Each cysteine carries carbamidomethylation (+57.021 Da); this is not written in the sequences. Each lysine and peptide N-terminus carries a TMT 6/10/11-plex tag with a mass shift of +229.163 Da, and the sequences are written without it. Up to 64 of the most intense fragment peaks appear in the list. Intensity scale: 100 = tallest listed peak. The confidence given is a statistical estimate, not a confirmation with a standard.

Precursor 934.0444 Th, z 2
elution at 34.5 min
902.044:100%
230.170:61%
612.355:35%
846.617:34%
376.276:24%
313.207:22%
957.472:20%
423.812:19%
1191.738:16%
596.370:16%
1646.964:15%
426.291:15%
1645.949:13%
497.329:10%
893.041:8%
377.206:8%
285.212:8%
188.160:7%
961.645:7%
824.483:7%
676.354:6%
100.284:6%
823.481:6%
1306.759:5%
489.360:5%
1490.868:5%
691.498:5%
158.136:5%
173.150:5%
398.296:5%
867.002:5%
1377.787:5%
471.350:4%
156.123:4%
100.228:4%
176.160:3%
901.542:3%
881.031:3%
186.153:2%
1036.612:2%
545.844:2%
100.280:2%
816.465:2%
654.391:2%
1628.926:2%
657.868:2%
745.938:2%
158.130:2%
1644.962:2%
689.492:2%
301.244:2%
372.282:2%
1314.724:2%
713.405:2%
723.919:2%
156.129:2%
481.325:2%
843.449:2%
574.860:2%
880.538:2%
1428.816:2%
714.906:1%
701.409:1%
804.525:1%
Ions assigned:
* 376.276 = y_1 +K
* 489.360 = y_2 +L
* 846.617 = y_3 +K
* 961.645 = y_4 +D
* 545.844 = y_5^2+ +E
* 1191.738 = y_6 +T
* 596.370 = y_6^2+
* 1306.759 = y_7 +D
* 1377.787 = y_8 +A
* 1490.868 = y_9 +L
* 745.938 = y_9^2+
* 377.206 = b_1 +M(+15.99)
* 676.354 = b_4 +LAD
* 471.350 = y_2-18
* 426.291 = b_2-64
* 497.329 = b_3-64
* 612.355 = b_4-64
* 713.405 = b_5-64
* 957.472 = b_7-64
* 1314.724 = b_8-64
* 902.044 = p-64^2+
* 230.170 = tag ion
Peptide matches:
- M(+15.99)LADTEDKLK (99%)
Intensity explained: 67%
Bond coverage: 9 of 9
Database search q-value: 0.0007
Organism: Mus musculus
Order taken from the database: none

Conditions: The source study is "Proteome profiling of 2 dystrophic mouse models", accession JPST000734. Species sampled: Mus musculus. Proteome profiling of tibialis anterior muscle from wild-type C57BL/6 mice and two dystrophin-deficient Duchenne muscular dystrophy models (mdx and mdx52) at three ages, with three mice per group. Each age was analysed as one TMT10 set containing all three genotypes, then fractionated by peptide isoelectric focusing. The sample: strain: C57BL/6 background; material: tibialis anterior muscle; health: mixed: healthy and Duchenne muscular dystrophy models; multiplexed genotypes: wild type, mdx, mdx52 (3 mice each); fraction: IEF fraction 59. The proteins had been digested by trypsin. Instrument and fragmentation method: Q Exactive, HCD.